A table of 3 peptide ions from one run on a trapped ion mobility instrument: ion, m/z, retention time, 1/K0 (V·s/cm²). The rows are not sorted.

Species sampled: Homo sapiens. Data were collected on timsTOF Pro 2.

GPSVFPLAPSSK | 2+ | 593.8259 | 28.2 min | 0.983
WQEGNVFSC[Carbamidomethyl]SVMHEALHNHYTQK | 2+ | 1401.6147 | 31.4 min | 1.447
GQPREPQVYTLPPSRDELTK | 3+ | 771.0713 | 24.7 min | 1.020